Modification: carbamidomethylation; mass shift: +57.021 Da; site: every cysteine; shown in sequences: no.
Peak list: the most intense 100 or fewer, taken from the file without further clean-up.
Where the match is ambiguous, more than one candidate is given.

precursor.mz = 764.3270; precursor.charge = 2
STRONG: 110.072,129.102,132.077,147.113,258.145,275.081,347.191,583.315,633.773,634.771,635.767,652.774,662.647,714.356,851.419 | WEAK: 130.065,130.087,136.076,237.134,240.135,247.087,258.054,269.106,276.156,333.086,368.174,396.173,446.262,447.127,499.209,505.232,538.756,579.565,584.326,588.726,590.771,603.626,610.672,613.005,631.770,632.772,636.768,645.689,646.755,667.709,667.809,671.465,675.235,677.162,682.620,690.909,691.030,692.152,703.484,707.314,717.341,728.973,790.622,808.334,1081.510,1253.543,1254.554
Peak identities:
ion	m/z
y1 +K	147.113
y2 +E	276.156
y3 +A	347.191
y4 +V	446.262
y5 +H	583.315
y6 +M	714.356
y7 +H	851.419
y9 +MV	1081.510
y12(2+) +CGD	707.314
b2 +NC	275.081
b4 +GD	447.127
y1-18	129.102
y1-17	130.087
y2-18	258.145
b2-17	258.054
a2	247.087
int(CGD)	333.086
int(MVH)	368.174
int(VHMH)	505.232
immonium H	110.072
Peptide matches:
- NCGDMVHMHVAEK (confident)
Formula: C61H98N20O20S3
Calculated mass: 1526.6428 Da
Error: -2.2 ppm
Share of listed intensity explained: 42%
Backbone bonds with an ion: 10 of 12
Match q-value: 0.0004
Neutral mass: 1526.639 Da

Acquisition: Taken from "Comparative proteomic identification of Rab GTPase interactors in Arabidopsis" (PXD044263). The material is from Arabidopsis thaliana. Sample details: strain: Col-0; material: roots; treatment: naphthyl acetic acid; dose: 5 µM; time: 3 days after treatment (17 days growth); medium: 0.3x Murashige and Skoog, 1% sucrose, liquid; extract: anti-GFP co-immunoprecipitation of crosslinked microsomes. For digestion, trypsin was used. Note that the instrument was Q Exactive.